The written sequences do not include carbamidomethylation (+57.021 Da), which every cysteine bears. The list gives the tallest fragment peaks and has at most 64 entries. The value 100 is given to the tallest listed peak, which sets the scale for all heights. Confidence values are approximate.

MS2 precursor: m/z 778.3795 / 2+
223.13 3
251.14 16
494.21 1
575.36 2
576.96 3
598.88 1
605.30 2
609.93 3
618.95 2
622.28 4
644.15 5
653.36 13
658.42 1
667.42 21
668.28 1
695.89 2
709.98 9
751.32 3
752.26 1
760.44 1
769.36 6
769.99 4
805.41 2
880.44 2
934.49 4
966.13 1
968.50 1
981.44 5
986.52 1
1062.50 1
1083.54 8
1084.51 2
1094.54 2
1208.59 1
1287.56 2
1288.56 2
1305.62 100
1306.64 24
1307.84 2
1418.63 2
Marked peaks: 494.21: y4 | 622.28: y5 +Q | 751.32: y6 +E | 880.44: y7 +E | 981.44: y8 +T | 1305.62: y11 +PNL | 653.36: y11^2+ | 709.98: y12^2+ +L | 251.14: b2 +HL | 575.36: b5 +PNL | 805.41: b7 +TE | 934.49: b8 +E | 1062.50: b9 +Q | 609.93: b10^2+ +R | 667.42: b11^2+ +N[Deamidated] | 1287.56: y11-H2O | 658.42: b6-H2O | 769.36: precursor-H2O^2+ | 752.26: y6 isotope | 1306.64: y11 isotope
Call: HLPNLTEEQRN[Deamidated]GF [99%]
Molecular formula: C67H102N20O23 | Calculated mass: 1554.7427 Da | Share of listed intensity explained: 83% | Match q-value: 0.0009 | Protein: Immunoglobulin G-binding protein A (spa, P38507) | Order not shown by the fragments: P3-L5, G12-F13

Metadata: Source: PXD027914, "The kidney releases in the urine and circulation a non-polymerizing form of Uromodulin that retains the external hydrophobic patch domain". The sample originates from Homo sapiens. The digestion used chymotrypsin. Fragmentation type: CID. The fragment scans are low resolution (about ±0.5 m/z).